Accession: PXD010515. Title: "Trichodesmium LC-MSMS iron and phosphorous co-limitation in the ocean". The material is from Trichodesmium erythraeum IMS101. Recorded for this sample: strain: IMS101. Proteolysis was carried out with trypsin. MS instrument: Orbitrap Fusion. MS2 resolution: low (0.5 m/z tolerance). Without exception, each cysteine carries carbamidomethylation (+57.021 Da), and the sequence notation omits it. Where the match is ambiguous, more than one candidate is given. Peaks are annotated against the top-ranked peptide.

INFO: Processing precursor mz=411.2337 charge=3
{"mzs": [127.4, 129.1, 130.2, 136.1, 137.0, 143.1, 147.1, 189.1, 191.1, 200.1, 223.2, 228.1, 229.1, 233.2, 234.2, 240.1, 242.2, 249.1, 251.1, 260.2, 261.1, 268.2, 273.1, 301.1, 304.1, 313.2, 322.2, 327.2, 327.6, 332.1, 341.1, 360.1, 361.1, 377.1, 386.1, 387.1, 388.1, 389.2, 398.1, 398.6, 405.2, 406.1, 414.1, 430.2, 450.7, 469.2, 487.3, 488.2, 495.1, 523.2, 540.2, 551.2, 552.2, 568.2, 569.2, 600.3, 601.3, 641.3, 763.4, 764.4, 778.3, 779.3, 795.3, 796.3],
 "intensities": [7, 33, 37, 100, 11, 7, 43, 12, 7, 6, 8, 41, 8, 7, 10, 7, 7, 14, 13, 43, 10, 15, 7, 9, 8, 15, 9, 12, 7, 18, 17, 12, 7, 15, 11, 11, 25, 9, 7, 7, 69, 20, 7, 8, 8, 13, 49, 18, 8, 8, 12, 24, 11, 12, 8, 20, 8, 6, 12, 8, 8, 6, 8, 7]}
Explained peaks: {"129.1": "y1-H2O", "136.1": "imm(Y)", "147.1": "y1", "191.1": "a2", "242.2": "y2-H2O", "260.2": "y2", "301.1": "y8+++ or y6++", "304.1": "a3", "332.1": "b3", "405.2": "p-H2O+++", "450.7": "y8++", "469.2": "b4", "487.3": "y5", "488.2": "y5 isotope", "600.3": "y6", "601.3": "y6 isotope", "763.4": "y7"}
Best match: M[Oxidation]ALHYIGGILK
Assignment confidence: 0.99
PTMs: oxidation on M1; Error: -0.2 ppm; Order not shown by the fragments: M1-L3, G7-I9